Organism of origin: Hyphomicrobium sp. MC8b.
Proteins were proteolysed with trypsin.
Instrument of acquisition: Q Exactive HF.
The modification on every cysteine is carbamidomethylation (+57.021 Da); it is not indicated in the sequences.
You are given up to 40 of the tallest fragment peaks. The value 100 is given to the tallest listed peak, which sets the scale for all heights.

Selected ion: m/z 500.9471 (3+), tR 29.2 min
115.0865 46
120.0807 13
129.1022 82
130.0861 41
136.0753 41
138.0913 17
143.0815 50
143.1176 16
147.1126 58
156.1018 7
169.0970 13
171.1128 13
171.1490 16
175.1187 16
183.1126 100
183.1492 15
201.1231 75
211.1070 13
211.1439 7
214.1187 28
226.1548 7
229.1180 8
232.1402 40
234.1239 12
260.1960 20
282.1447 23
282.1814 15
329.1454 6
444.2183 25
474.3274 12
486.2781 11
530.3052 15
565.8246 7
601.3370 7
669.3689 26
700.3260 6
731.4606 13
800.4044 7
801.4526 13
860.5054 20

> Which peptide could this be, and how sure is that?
{"EVAAAAQEKETLIK": 0.99}

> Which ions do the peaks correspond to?
147.1126 -> y1, 260.1960 -> y2, 474.3274 -> y4, 731.4606 -> y6, 860.5054 -> y7, 530.3052 -> y9++, 565.8246 -> y10++, 601.3370 -> y11++, 229.1180 -> b2, 129.1022 -> y1-H2O, 130.0861 -> y1-NH3, 486.2781 -> y8-NH3++, 211.1070 -> b2-H2O, 282.1447 -> b3-H2O, 201.1231 -> a2, 214.1187 -> internal AAA, 329.1454 -> internal AQE

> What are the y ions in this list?
y1, y2, y4, y6, y7, y9, y10 and y11.

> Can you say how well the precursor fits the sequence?
Since the calculated m/z is 500.9471, the error works out to 0.0 ppm.